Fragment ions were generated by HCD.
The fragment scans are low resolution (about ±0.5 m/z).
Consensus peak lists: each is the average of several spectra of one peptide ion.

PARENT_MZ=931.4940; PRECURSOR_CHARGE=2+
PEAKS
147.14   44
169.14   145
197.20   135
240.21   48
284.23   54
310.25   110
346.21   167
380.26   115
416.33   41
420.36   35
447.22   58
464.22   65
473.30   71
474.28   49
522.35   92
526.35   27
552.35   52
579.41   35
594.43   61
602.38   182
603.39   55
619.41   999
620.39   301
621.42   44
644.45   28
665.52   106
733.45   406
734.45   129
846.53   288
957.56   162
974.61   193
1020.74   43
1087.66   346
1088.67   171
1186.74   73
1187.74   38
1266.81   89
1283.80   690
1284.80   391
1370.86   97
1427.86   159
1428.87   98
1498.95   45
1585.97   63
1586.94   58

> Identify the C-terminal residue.
K = lysine.

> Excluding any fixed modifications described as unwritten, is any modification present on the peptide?
No, there is none to report.

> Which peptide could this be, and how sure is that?
LYSAGSPVLQLNPNNFK
Match confidence: 99%

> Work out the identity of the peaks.
147.14 → y1
346.21 → b3-18
464.22 → a5
522.35 → y4
579.41 → b6
602.38 → y5-17
603.39 → y5-17 isotope
619.41 → y5
620.39 → y5 isotope
733.45 → y6
734.45 → y6 isotope
846.53 → y7
957.56 → y8-17
974.61 → y8
1087.66 → y9
1088.67 → y9 isotope
1186.74 → y10
1187.74 → y10 isotope
1266.81 → y11-17
1283.80 → y11
1284.80 → y11 isotope
1370.86 → y12
1427.86 → y13
1428.87 → y13 isotope
1498.95 → y14
1585.97 → y15
1586.94 → y15 isotope

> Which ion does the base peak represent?
m/z 619.41 = y5; the last 5 residues (PNNFK), charge 1+.

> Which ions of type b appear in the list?
b6.